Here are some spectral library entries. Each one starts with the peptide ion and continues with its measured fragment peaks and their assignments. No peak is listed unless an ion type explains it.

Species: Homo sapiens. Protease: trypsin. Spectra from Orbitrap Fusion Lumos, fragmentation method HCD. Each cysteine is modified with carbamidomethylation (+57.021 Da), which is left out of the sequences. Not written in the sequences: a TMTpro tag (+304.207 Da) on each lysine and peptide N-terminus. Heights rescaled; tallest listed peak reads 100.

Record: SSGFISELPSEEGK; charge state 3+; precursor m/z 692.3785
120.081, 13 F immonium; 157.097, 8 int. PS-CO; 167.081, 4 int. PS-H2O; 185.092, 8 int. PS; 189.087, 5 int. SE-CO
199.071, 9 int. SE-H2O; 217.082, 10 int. SE; 296.124, 13 int. PSE-H2O; 305.214, 6 cleaved tag; 314.134, 8 int. PSE
346.124, 3 int. SEE; 392.246, 5 b1; 443.177, 9 int. PSEE; 451.321, 12 y1; 466.755, 5 y6-H2O++
475.760, 40 y6++; 479.279, 3 b2; 508.342, 54 y2; 532.301, 3 y7++; 536.300, 26 b3
619.374, 7 y3-H2O; 637.385, 36 y3; 655.373, 10 a4; 683.369, 100 b4; 748.416, 4 y4-H2O
766.427, 18 y4; 768.458, 6 a5; 796.453, 33 b5; 835.449, 4 y5-H2O; 853.459, 32 y5
865.474, 25 b6-H2O; 883.485, 19 b6; 932.501, 8 y6-H2O; 950.512, 92 y6; 984.533, 10 a7
994.517, 17 b7-H2O; 1012.528, 84 b7; 1063.599, 3 y7; 1097.617, 6 a8; 1125.611, 30 b8
Confidence: confident